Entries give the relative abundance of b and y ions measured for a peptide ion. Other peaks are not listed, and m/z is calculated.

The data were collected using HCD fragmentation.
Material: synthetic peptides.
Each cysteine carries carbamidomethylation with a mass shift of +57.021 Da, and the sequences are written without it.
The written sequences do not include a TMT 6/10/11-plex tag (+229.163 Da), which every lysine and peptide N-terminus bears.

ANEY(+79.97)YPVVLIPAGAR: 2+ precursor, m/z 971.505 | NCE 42
  175.1190=53 (y1)
  246.1561=7 (y2)
  301.2073=54 (b1)
  303.1775=14 (y3)
  374.2146=7 (y4)
  415.2502=44 (b2)
  471.2674=100 (y5)
  544.2928=68 (b3)
  584.3515=23 (y6)
  697.4355=18 (y7)
  787.3225=43 (b4)
  796.5040=19 (y8)
  895.5724=4 (y9)
  950.3858=50 (b5)
  992.6251=41 (y10)
  1047.4386=5 (b6)
  1146.5070=10 (b7)
  1155.6885=12 (y11)
  1245.5754=8 (b8)
  1358.6595=2 (b9)
  1398.7181=3 (y12)
  1767.8920=1 (b14)

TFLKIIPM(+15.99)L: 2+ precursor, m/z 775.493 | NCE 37
  279.1373=5 (y2)
  331.2179=6 (b1)
  376.1901=22 (y3)
  474.8178=28 (b4++)
  478.2863=5 (b2)
  489.2741=1 (y4)
  531.3598=74 (b5++)
  587.9019=100 (b6++)
  591.3704=5 (b3)
  636.4282=2 (b7++)
  709.9459=3 (b8++)
  948.6282=11 (b4)
  1061.7123=12 (b5)
  1174.7964=12 (b6)

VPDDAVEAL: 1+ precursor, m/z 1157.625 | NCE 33
  329.2386=100 (b1)
  426.2914=2 (b2)
  541.3184=28 (b3)
  656.3453=59 (b4)
  727.3824=29 (b5)
  826.4508=22 (b6)
  829.3938=12 (y8)
  955.4934=26 (b7)
  1026.5305=12 (b8)

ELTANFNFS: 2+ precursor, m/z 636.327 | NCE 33
  253.1183=21 (y2)
  359.2128=9 (b1)
  472.2969=17 (b2)
  573.3445=36 (b3)
  644.3817=41 (b4)
  758.4246=100 (b5)
  905.4930=34 (b6)
  1019.5359=42 (b7)

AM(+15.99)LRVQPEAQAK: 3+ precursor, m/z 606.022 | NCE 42
  288.1894=2 (y3++)
  301.2073=38 (b1)
  359.2176=9 (b4++)
  376.2757=76 (y1)
  436.7556=21 (y6++)
  447.3128=91 (y2)
  448.2427=19 (b2)
  472.7811=3 (b6++)
  561.3268=100 (b3)
  575.3714=57 (y3)
  585.8287=3 (b8++)
  628.3696=22 (y9++)
  646.4086=79 (y4)
  684.9117=34 (y10++)
  758.4294=5 (y11++)
  775.4511=19 (y5)
  872.5039=76 (y6)
  1000.5625=5 (y7)
  1099.6309=5 (y8)
  1440.7831=14 (b11)

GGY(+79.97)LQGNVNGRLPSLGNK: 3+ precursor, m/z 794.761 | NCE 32
  287.1917=15 (b1)
  344.2131=10 (b2)
  376.2757=84 (y1)
  422.7581=21 (y6++)
  490.3187=12 (y2)
  547.3401=35 (y3)
  585.8615=21 (y9++)
  587.2428=17 (b3)
  642.8829=31 (y10++)
  660.4242=15 (y4)
  692.4171=15 (y11++)
  700.3268=12 (b4)
  713.3455=82 (b11++)
  749.4386=21 (y12++)
  769.8875=59 (b12++)
  777.9493=35 (y13++)
  828.3854=24 (b5)
  841.9786=15 (y14++)
  844.5090=100 (y6)
  885.4069=13 (b6)
  957.5930=35 (y7)
  999.4498=17 (b7)
  1004.0042=20 (b17++)